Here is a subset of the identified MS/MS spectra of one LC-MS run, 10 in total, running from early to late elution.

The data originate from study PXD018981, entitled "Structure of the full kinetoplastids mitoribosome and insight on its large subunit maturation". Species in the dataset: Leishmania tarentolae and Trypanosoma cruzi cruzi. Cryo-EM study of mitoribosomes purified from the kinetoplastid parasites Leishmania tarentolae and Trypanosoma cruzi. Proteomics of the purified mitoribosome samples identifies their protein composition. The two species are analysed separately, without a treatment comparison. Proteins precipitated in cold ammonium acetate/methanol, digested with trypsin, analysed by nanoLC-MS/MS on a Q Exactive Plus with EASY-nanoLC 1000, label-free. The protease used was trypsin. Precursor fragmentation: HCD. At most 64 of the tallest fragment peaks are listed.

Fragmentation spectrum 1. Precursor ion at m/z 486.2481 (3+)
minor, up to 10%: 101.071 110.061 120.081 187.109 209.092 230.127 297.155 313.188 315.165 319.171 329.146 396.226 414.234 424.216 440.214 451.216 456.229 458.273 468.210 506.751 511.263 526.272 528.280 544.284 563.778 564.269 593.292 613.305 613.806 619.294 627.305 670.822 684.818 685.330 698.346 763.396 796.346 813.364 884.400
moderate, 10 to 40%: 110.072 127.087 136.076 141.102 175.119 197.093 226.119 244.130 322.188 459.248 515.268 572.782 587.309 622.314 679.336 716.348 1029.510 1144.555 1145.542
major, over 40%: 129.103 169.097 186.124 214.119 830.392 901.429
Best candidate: VNVDKANEQHFR
Estimated confidence: 0.99
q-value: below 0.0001; From protein: RESC1/2 CYTH-like domain-containing protein (LtaPh_3329700, A0A640KR83); Residues the ladder does not order: none
What each peak is: 101.071 is imm Q, 110.072 is imm H, 120.081 is imm F, 175.119 is y1, 186.124 is a2, 197.093 is b2-NH3, 214.119 is b2, 230.127 is y3 2+, 244.130 is internal DK, 313.188 is b3, 315.165 is internal DKA, 322.188 is y2, 329.146 is internal NVD, 414.234 is internal VDKA, 451.216 is y7 2+, 459.248 is y3, 506.751 is y8-NH3 2+, 515.268 is y8 2+, 563.778 is y9-H2O 2+, 564.269 is y9-NH3 2+, 572.782 is y9 2+, 587.309 is y4, 613.305 is y10-H2O 2+, 613.806 is y10-NH3 2+, 622.314 is y10 2+, 670.822 is y11-NH3 2+, 679.336 is y11 2+, 716.348 is y5, 813.364 is y6-NH3, 830.392 is y6, 884.400 is y7-NH3, 901.429 is y7, 1144.555 is y9

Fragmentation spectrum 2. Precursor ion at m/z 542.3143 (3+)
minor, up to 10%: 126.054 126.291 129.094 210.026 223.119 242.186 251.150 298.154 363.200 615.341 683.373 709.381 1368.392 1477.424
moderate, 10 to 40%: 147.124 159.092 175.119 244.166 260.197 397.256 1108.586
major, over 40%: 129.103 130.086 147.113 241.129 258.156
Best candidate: TRPPPPRSPLEHIK
Estimated confidence: 0.90
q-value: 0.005; From protein: Large ribosomal subunit protein uL29m (LtaPh_0402500, A0A640K7U3); Residues the ladder does not order: T1-R2, P3-E11
What each peak is: 129.103 is y1-H2O, 130.086 is y1-NH3, 147.113 is y1, 241.129 is b2-NH3, 242.186 is y2-H2O, 251.150 is internal HI, 258.156 is b2, 260.197 is y2, 397.256 is y3, 683.373 is b12 2+

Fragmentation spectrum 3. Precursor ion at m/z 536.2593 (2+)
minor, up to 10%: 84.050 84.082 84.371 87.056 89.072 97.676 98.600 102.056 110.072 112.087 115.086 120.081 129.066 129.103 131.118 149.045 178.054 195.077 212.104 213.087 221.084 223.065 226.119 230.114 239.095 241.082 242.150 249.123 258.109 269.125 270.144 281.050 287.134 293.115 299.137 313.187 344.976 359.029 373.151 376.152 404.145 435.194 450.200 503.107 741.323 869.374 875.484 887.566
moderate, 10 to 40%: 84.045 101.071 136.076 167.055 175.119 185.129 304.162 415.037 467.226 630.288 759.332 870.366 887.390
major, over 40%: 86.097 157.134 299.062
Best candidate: AIQEYYER
Estimated confidence: 0.99
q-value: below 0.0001; From protein: G domain-containing protein (LtaPh_3551800, A0A640KTU8); Residues the ladder does not order: A1-I2
What each peak is: 84.045 is imm E-H2O, 86.097 is imm L/I, 101.071 is imm Q, 102.056 is imm E, 112.087 is imm R-NH3, 136.076 is imm Y, 157.134 is a2, 175.119 is y1, 185.129 is b2, 230.114 is internal QE-CO, 242.150 is internal IQ, 258.109 is internal QE, 287.134 is y2-NH3, 293.115 is internal EY, 304.162 is y2, 313.187 is b3, 435.194 is y6-H2O 2+, 450.200 is y3-NH3, 467.226 is y3, 630.288 is y4, 741.323 is y5-H2O, 759.332 is y5, 869.374 is y6-H2O, 870.366 is y6-NH3, 887.390 is y6

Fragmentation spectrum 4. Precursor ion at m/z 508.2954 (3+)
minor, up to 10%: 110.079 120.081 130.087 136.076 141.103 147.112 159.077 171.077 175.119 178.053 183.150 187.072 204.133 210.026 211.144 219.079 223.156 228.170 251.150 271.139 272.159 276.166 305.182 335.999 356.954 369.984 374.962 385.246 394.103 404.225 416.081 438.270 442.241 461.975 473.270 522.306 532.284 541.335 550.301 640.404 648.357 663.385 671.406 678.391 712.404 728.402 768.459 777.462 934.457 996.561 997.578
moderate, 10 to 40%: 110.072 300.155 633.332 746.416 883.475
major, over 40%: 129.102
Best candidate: VKGELLHLTQQTR
Estimated confidence: 0.99
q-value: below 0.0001; From protein: Uncharacterized protein (LtaPh_1912651, A0A640KEC3); Residues the ladder does not order: G3-L5
What each peak is: 110.072 is imm H, 175.119 is y1, 211.144 is b2-NH3, 228.170 is b2, 276.166 is y2, 300.155 is internal GEL, 404.225 is y3, 442.241 is y7 2+, 532.284 is y4, 633.332 is y5, 640.404 is b6, 648.357 is y11 2+, 712.404 is y12 2+, 728.402 is y6-H2O, 746.416 is y6, 777.462 is b7, 883.475 is y7, 996.561 is y8

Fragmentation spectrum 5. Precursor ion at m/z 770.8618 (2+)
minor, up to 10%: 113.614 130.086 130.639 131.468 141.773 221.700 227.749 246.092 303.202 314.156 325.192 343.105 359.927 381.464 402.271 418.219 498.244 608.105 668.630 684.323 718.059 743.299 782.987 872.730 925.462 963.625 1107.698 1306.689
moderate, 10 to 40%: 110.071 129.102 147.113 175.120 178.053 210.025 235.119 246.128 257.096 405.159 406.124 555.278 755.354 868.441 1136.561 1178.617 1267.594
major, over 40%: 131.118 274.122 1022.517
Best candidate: LC[+57.0215]MNPGLAEHGWR
Estimated confidence: 0.99
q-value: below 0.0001; From protein: Uncharacterized protein (LtaPh_2501300, A0A640KIQ6); Residues the ladder does not order: L1-C2, G11-W12
What each peak is: 110.071 is imm H, 175.120 is y1, 246.092 is internal MN, 246.128 is a2, 274.122 is b2, 405.159 is b3, 406.124 is internal C[+57.0215]MN, 418.219 is y3, 555.278 is y4, 684.323 is y5, 755.354 is y6, 868.441 is y7, 925.462 is y8, 1022.517 is y9, 1136.561 is y10, 1267.594 is y11

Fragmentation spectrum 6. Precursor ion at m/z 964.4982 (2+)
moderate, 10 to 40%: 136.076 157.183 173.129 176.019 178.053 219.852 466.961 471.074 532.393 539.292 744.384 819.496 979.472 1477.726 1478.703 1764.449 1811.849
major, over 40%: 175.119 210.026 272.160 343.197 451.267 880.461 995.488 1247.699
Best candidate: TVAALKAYDDASRDIYR
Estimated confidence: 0.90
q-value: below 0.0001; From protein: Mitochondrial RNA binding complex 1 subunit (LtaPh_3327400, A0A640KWS6); Residues the ladder does not order: T1-A3, L5-D9, A11-D14, I15-Y16
What each peak is: 136.076 is imm Y, 173.129 is a2, 175.119 is y1, 272.160 is b3, 343.197 is b4, 451.267 is y3, 880.461 is y7, 995.488 is y8, 1477.726 is b14

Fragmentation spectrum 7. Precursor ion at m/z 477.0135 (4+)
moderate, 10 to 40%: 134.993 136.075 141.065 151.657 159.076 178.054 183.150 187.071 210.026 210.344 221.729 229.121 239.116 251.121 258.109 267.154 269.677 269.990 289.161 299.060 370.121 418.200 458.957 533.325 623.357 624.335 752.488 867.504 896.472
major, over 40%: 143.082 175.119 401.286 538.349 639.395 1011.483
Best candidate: AADAARPLNGTDITHLLR
Estimated confidence: 0.90
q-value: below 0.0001; From protein: Chaperone protein DNAJ-like protein (LtaPh_2006000, A0A640KG03); Residues the ladder does not order: A4-T11, D12-I13
What each peak is: 141.065 is internal GT-H2O, 143.082 is b2, 159.076 is internal GT, 175.119 is y1, 187.071 is internal AD, 239.116 is internal TH, 258.109 is b3, 269.677 is y4 2+, 401.286 is y3, 538.349 is y4, 639.395 is y5, 867.504 is y7

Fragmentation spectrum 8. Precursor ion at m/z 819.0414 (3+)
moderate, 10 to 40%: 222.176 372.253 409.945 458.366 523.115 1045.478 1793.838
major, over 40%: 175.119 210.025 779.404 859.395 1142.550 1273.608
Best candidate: NRTSDGEVWHMFTDPTSTAFR
Estimated confidence: 0.90
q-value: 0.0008; From protein: Uncharacterized protein (LtaPh_3431100, A0A640KRZ0); Residues the ladder does not order: N1-V8, F12-D14, P15-F20
What each peak is: 175.119 is y1, 779.404 is y7, 859.395 is b8, 1045.478 is b9, 1142.550 is y10, 1273.608 is y11

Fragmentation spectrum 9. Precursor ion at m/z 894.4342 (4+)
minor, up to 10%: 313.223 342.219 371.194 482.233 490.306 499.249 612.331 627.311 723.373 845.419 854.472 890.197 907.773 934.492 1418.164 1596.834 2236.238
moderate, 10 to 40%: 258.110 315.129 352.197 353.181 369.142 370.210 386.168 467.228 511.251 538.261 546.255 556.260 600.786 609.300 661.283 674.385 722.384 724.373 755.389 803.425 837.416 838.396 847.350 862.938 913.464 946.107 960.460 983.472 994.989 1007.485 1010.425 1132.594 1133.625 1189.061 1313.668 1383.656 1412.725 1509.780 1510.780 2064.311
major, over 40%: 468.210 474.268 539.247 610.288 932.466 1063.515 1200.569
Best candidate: QLQDAALDGTGKSDWYTGASPVLHMEESIPTTR
Estimated confidence: 0.99
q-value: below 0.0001; From protein: Uncharacterized protein (LtaPh_1500700, A0A640KBX9); Residues the ladder does not order: Q1-Q3, D4-A6, D8-K12, S13-W15, G18-A19, S28-I29, P30-R33
What each peak is: 258.110 is internal DAA, 315.129 is internal QDA, 342.219 is a3, 352.197 is b3-H2O, 353.181 is b3-NH3, 370.210 is b3, 371.194 is internal DAAL, 386.168 is internal QDAA, 467.228 is b4-H2O, 468.210 is b4-NH3, 474.268 is y4, 538.261 is b5-H2O, 539.247 is b5-NH3, 600.786 is y10 2+, 609.300 is y17 3+, 610.288 is b6-NH3, 627.311 is b6, 674.385 is y6, 722.384 is b7-H2O, 723.373 is b7-NH3, 755.389 is y13 2+, 803.425 is y7, 837.416 is b8-H2O, 838.396 is b8-NH3, 862.938 is y16 2+, 913.464 is y17 2+, 932.466 is y8, 983.472 is y27 3+, 994.989 is y18 2+, 1063.515 is y9, 1189.061 is y21 2+, 1200.569 is y10, 1313.668 is y11, 1383.656 is b14-NH3, 1412.725 is y12, 1418.164 is y26 2+, 1509.780 is y13, 1510.780 is y13 13C, 1596.834 is y14

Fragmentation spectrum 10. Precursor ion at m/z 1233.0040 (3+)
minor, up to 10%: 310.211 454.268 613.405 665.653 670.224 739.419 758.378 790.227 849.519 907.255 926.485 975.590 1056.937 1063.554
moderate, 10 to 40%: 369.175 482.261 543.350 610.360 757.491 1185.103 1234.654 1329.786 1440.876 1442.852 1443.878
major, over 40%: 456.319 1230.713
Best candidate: APAELKGASTHLDQGIVATEQHLVPSAFATLSPIVK
Estimated confidence: 0.90
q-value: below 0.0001; From protein: Uncharacterized protein (LtaPh_2706400, A0A640KK59); Residues the ladder does not order: A1-E4, G7-T10, L12-H22, P25-A27, F28-A29, T30-L31, P33-K36
What each peak is: 310.211 is internal LVP, 369.175 is b4, 454.268 is a5, 456.319 is y4, 482.261 is b5, 543.350 is y5, 610.360 is b6, 757.491 is y7, 926.485 is b10, 975.590 is y9, 1063.554 is b11, 1230.713 is y12, 1329.786 is y13, 1442.852 is y14